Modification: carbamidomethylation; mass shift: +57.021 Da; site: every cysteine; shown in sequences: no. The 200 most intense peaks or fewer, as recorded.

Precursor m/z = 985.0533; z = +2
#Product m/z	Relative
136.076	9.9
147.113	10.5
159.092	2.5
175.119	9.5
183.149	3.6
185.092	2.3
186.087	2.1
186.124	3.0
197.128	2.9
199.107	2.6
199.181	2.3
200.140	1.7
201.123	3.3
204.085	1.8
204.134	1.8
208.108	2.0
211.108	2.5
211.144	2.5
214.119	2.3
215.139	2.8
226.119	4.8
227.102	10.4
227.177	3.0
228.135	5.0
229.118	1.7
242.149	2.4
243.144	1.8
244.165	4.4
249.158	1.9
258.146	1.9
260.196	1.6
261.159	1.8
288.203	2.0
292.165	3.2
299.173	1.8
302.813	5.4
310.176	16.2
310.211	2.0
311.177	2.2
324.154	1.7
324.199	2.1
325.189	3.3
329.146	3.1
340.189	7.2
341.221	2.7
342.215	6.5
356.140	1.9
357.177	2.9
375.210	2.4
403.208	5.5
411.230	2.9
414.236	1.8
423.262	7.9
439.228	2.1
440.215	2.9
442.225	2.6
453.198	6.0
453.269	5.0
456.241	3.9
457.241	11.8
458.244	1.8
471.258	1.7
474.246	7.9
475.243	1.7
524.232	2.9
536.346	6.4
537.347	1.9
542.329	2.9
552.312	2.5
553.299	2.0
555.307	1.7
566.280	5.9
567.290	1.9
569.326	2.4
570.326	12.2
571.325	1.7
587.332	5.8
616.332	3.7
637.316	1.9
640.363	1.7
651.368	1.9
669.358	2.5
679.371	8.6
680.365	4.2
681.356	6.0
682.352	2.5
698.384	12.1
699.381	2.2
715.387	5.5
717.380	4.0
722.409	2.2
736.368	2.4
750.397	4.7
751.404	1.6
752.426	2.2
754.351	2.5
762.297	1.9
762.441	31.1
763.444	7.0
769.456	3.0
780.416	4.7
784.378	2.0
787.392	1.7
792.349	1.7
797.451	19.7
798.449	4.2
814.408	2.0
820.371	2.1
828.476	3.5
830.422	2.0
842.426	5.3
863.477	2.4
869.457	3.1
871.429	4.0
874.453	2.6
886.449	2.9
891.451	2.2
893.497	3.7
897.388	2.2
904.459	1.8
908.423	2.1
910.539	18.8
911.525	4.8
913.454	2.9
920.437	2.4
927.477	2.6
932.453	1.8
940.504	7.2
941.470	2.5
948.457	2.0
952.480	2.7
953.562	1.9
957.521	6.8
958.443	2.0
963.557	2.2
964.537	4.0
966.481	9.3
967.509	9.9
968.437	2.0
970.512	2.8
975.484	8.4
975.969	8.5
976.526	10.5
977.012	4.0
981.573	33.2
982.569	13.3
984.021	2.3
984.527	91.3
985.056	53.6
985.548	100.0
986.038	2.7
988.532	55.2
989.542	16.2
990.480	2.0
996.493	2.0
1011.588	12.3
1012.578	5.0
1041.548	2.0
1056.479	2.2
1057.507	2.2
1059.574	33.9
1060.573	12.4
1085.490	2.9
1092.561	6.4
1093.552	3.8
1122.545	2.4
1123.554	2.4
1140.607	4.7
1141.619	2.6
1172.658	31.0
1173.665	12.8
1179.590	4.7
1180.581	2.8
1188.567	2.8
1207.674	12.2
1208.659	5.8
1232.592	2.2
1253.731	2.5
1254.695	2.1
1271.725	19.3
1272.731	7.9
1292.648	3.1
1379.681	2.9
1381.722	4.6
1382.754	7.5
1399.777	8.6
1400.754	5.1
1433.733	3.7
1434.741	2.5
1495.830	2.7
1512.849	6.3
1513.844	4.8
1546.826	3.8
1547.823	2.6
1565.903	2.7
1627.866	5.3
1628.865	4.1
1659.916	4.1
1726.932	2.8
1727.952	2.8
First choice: KNVDLQVLAPEPELLYK (99%)
Explained intensity: 56%
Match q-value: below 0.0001
From protein: Polymeric immunoglobulin receptor (Pigr, O70570)
Residues: 231-247
Organism: Mus musculus
Precursor neutral mass: 1968.092 Da
Order taken from the database: K1-N2, P10-E11, P12-E13
Fragment annotation: y(1) +K (147.113), y(2) +Y (310.176), y(3) +L (423.262), y(4) +L (536.346), y(6) +PE (762.441), y(8) +PE (988.532), y(9) +A (1059.574), y(10) +L (1172.658), y(11) +V (1271.725), y(12) +Q (1399.777), y(13) +L (1512.849), y(14) +D (1627.866), y(15) +V (1726.932), b(2) +KN (243.144), b(3) +V (342.215), b(4) +D (457.241), b(5) +L (570.326), b(6) +Q (698.384), b(7) +V (797.451), b(8) +L (910.539), b(9) +A (981.573), b(11) +PE (1207.674), b(13)^2 +PE (717.380), b(14) +L (1546.826), b(15) +L (1659.916), y(2)-H2O (292.165), y(7)-NH3 (874.453), y(8)-H2O (970.512), y(9)-H2O (1041.548), y(11)-H2O (1253.731), y(11)-NH3 (1254.695), y(12)-NH3 (1382.754), y(13)-NH3 (1495.830), b(2)-NH3 (226.119), b(3)-H2O (324.199), b(3)-NH3 (325.189), b(4)-H2O (439.228), b(4)-NH3 (440.215), b(5)-H2O (552.312), b(5)-NH3 (553.299), b(6)-H2O (680.365), b(6)-NH3 (681.356), b(7)-NH3 (780.416), b(8)-NH3 (893.497), b(9)-H2O (963.557), b(9)-NH3 (964.537), a(5) (542.329), a(7) (769.456), p-NH3^2 (976.526), p^2 (985.056), internal-NV-CO (186.124), internal-PE-CO (199.107), internal-LL-CO (199.181), internal-QV-CO (200.140), internal-DL-CO (201.123), internal-NV (214.119), internal-PE (227.102), internal-LL (227.177), internal-QV (228.135), internal-DL (229.118), internal-LQ (242.149), internal-PEP (324.154), internal-NVD (329.146), internal-PEL (340.189), internal-LQV (341.221), internal-DLQ (357.177), internal-PEPE (453.198), internal-PELL (453.269), internal-PEPEL (566.280), internal-PELLY (616.332), internal-PEPELL (679.371), imm Y (136.076), y(2) 13C (311.177), b(4) 13C (458.244), y(4) 13C (537.347), b(5) 13C (571.325), b(6) 13C (699.381), y(6) 13C (763.444), b(7) 13C (798.449), b(9) 13C (982.569), y(8) 13C (989.542), y(9) 13C (1060.573), y(10) 13C (1173.665), y(11) 13C (1272.731), y(13) 13C (1513.844), b(14) 13C (1547.823), y(14) 13C (1628.865)

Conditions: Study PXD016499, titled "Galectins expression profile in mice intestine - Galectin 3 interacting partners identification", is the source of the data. The sample was obtained from Mus musculus. Sample conditions: strain: C57BL/6; material: jejunum enterocytes. Enzymatic digestion was performed using trypsin. Fragmentation mode: HCD.